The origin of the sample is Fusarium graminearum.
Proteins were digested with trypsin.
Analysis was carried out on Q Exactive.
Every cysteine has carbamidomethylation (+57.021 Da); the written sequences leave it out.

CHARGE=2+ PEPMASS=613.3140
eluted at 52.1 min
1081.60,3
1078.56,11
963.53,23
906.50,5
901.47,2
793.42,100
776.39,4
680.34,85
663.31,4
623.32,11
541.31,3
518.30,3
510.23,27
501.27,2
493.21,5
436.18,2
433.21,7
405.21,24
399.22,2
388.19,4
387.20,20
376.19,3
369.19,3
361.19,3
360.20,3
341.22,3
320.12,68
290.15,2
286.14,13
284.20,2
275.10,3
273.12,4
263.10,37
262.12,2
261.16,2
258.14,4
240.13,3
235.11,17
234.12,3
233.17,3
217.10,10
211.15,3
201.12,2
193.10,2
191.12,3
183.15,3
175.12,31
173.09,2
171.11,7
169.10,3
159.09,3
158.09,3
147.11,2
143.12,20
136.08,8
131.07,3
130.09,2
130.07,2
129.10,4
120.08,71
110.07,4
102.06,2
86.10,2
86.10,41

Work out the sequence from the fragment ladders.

The precursor has m/z 613.3140 and charge 2+, which gives a neutral mass of 1224.613 Da.

Reading the y ions from the C-terminus, with water plus a proton (19.018) as the start:
y1 175.12: +156.10 = R
y2 290.15: +115.03 = D
y4 510.23: +220.08 = possibly G + Y (order not shown)
y5 623.32: +113.09 = L/I
y6 680.34: +57.02 = G
y7 793.42: +113.08 = L/I
y8 906.50: +113.08 = L/I
y9 963.53: +57.03 = G
y10 1078.56: +115.03 = D
Step from the final y ion to the whole peptide (MH+): 147.06 = F

b series read N-terminus first; origin at a proton (1.007):
b2 263.10: +262.09 = possibly D + F, or M + M (order not shown)
b3 320.12: +57.02 = G
b4 433.21: +113.09 = L/I

From these steps alone: FDGLLGL<gap 220.08>DR. L = Leu or Ile.

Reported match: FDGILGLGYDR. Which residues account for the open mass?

GY weighs 220.085, for the gap of 220.08.
The whole peptide comes to 1224.614 Da, against 1224.613 measured.

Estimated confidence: 0.99
Marked peaks: 86.10: imm. L/I, 120.08: imm. F, 136.08: imm. Y, 143.12: internal GI-CO, 158.09: y1-NH3, 171.11: internal GI, 175.12: y1, 235.11: a2, 263.10: b2, 273.12: y2-NH3, 284.20: internal GIL, 286.14: internal DGI, 290.15: y2, 320.12: b3, 341.22: internal GILG, 399.22: internal DGIL, 405.21: a4, 433.21: b4, 436.18: y3-NH3, 493.21: y4-NH3, 510.23: y4, 623.32: y5, 663.31: y6-NH3, 680.34: y6, 776.39: y7-NH3, 793.42: y7, 906.50: y8, 963.53: y9, 1078.56: y10